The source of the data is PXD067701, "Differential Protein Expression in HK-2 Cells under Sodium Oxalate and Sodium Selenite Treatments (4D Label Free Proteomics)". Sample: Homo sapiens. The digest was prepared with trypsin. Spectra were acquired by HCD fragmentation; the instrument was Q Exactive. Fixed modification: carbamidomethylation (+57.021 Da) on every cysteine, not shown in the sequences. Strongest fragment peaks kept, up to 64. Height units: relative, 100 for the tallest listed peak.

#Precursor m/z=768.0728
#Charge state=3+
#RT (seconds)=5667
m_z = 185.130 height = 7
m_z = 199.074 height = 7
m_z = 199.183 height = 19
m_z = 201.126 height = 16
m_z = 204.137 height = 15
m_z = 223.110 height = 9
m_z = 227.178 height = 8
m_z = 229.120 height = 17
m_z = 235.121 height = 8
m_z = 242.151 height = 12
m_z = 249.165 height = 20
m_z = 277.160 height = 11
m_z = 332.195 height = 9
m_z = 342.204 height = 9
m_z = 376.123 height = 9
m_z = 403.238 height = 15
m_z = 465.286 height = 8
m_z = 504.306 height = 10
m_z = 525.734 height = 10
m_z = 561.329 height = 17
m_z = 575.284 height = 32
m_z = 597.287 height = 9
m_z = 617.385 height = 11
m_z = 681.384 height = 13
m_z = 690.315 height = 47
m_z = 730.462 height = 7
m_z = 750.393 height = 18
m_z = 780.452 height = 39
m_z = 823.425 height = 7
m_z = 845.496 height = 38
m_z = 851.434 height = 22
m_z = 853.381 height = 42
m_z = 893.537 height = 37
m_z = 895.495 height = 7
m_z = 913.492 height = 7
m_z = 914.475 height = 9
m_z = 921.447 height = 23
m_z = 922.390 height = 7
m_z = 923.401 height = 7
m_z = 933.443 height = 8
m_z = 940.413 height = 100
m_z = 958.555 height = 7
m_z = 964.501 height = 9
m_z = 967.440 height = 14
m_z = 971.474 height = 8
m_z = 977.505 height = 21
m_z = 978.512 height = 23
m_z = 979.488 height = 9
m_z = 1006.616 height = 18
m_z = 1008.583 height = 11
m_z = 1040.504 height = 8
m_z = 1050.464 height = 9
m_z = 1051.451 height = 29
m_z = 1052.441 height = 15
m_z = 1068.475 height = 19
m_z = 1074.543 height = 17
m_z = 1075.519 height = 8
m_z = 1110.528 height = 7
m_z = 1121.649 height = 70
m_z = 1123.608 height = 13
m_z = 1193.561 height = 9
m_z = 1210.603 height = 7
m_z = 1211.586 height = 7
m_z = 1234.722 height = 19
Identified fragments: y2 +GK = 204.137; y3 +Q = 332.195; y4 +A = 403.238; y6 +GD = 575.284; y7 +D = 690.315; y8 +Y = 853.381; y9 +S = 940.413; y10 +Q = 1068.475; b2 +IY = 277.160; b6 = 681.384; b7 +V = 780.452; b8 +L = 893.537; b9 +L = 1006.616; b10 +D = 1121.649; b10^2 = 561.329; y10-H2O = 1050.464; y10-NH3 = 1051.451; y10-H2O^2 = 525.734; b18-NH3^2 = 977.505; a2 = 249.165; internal LL-CO = 199.183; internal LD-CO = 201.126; internal LL = 227.178; internal LD = 229.120; internal PH = 235.121; internal LQ = 242.151; internal LLD = 342.204; internal PHGLVL = 617.385
Leading candidate: IYPHGLVLLDLQSYDGDAQGK
Estimated probability: 0.99
Modified residues: none
Elemental formula: C104H160N26O33
Calculated mass: 2301.1641 Da
Intensity explained: 62%
Bonds covered: 14 of 20
Source protein: Spermine synthase (SMS, P52788)
Location: 63-83
Measured neutral mass: 2301.197 Da